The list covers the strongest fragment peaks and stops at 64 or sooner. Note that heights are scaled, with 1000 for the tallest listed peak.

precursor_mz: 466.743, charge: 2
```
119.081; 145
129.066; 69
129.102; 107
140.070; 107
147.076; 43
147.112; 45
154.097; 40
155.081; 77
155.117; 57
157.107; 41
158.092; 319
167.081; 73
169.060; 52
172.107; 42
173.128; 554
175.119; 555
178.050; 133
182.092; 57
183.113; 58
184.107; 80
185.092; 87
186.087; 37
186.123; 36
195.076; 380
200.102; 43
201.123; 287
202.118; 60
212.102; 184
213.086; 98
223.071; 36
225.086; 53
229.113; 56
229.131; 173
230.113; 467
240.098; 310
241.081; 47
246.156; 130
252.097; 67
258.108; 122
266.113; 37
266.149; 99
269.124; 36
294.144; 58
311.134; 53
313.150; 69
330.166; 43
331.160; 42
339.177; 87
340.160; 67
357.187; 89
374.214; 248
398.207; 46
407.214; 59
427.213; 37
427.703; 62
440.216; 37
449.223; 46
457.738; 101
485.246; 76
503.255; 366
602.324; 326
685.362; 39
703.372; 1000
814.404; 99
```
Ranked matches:
* TQTVEQAR - 99%
Modifications: none
Elemental formula: C37H65N13O15
Theoretical neutral mass: 931.4723 Da
Matched intensity: 70%
Bond coverage: 6 of 7
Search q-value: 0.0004
Taxon: Mytilus galloprovincialis
Order not shown by the fragments: T1-Q2
What each peak is:
y1: 175.12
y2: 246.16
y3: 374.21
y4: 503.26
y5: 602.32
y6: 703.37
b2: 230.11
b3: 331.16
y1-H2O: 157.11
y1-NH3: 158.09
y2-NH3: 229.13
y3-NH3: 357.19
y4-H2O: 485.25
y6-H2O: 685.36
y7-NH3: 814.40
y7-H2O++: 407.21
b2-H2O: 212.10
b2-NH3: 213.09
b3-H2O: 313.15
a2: 202.12
parent-H2O++: 457.74
int. QA-CO: 172.11
int. TV-CO: 173.13
int. TV-H2O: 183.11
int. QA: 200.10
int. TV: 201.12
int. EQ-H2O: 240.10
int. EQ: 258.11
int. TVE: 330.17

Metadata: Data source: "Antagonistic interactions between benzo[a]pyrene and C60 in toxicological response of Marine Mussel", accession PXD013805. The specimen is from Mytilus galloprovincialis. Sample conditions: material: digestive gland. The proteins underwent trypsin digestion. For these measurements the instrument was LTQ Orbitrap Velos.